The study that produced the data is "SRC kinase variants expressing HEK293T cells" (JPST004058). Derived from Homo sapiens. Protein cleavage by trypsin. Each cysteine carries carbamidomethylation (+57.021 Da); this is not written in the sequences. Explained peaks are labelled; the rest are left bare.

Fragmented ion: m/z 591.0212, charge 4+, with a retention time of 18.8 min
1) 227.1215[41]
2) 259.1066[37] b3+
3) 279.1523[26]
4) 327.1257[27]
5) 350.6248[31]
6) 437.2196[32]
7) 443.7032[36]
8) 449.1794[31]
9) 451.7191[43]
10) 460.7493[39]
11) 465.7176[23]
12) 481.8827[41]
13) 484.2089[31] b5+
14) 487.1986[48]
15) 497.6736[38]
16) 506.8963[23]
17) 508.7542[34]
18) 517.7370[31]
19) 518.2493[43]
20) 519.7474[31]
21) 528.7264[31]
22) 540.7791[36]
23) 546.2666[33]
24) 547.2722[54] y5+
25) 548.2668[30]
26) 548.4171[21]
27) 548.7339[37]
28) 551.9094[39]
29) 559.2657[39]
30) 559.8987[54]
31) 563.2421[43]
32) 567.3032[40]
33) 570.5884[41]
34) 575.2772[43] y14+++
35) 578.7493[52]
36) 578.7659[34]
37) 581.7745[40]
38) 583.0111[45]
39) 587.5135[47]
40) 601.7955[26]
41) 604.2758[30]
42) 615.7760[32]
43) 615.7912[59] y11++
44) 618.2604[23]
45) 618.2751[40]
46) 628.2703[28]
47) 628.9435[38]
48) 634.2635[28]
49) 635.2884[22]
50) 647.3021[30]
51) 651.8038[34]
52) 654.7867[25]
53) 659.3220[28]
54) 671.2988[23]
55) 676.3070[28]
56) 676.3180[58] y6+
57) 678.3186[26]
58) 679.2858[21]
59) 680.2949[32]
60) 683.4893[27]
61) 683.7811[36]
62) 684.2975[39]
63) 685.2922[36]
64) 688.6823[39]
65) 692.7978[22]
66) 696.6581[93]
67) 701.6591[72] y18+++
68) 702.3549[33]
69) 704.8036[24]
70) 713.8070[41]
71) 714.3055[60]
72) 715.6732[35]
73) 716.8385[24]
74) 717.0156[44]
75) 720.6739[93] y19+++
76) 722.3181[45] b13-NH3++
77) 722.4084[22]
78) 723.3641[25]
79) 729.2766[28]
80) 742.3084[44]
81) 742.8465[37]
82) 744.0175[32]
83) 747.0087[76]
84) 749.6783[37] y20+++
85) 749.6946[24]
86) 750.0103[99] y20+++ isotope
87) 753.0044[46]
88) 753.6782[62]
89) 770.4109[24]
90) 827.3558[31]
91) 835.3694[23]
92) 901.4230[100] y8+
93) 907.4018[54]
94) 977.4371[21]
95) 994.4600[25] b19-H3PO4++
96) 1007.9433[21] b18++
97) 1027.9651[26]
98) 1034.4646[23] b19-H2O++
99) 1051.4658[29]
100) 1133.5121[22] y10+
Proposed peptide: NSGPQGPRRT(ph)PTMPQEEAAEK (likely); NS(ph)GPQGPRRTPTMPQEEAAEK (unlikely)
Localization is not certain.
Taxon: Homo sapiens